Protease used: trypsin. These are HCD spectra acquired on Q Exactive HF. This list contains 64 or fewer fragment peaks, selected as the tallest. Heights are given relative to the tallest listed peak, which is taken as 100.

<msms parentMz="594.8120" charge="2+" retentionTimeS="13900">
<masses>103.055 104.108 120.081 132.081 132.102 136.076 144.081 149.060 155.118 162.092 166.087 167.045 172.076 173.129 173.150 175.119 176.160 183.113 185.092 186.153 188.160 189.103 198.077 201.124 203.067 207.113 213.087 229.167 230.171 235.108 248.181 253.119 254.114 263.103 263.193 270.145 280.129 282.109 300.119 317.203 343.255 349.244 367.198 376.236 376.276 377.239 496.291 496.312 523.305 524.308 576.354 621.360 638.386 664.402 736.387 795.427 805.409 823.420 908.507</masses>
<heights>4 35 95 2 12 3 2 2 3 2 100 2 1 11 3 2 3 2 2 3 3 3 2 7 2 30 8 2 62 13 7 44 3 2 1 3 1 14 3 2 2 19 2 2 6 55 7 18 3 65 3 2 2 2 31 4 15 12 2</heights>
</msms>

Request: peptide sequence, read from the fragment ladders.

The precursor at m/z 594.8120, charge 2+, has a neutral mass of 1187.609 Da.

The b series goes from the N-terminus, and its starting value is a proton (1.007):
b1 377.239: +376.232 = F with the terminal +229.16
b2 524.308: +147.069 = F
b3 621.360: +97.052 = P
b4 736.387: +115.027 = D
b5 823.420: +87.033 = S
End of the b ladder to MH+ - H2O: 347.19 = residues not identified by this step

From these steps alone: [+229.1629]-FFPDS[347.19 Da].

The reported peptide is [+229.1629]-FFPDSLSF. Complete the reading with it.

LSF weighs 347.185, for the gap of 347.19.
Calculated mass 1187.607 Da; observed 1187.609 Da.

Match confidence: very strong, 99%
Explained peaks:
* 166.087 = y1
* 253.119 = y2
* 377.239 = b1
* 524.308 = b2
* 621.360 = b3
* 736.387 = b4
* 823.420 = b5
* 235.108 = y2-18
* 805.409 = b5-18
* 349.244 = a1
* 496.312 = a2
* 795.427 = a5
* 173.129 = internal SL-28
* 183.113 = internal SL-18
* 185.092 = internal PD-28
* 201.124 = internal SL
* 203.067 = internal DS
* 213.087 = internal PD
* 282.109 = internal PDS-18
* 300.119 = internal PDS
* 120.081 = imm(F)
* 230.171 = cleaved tag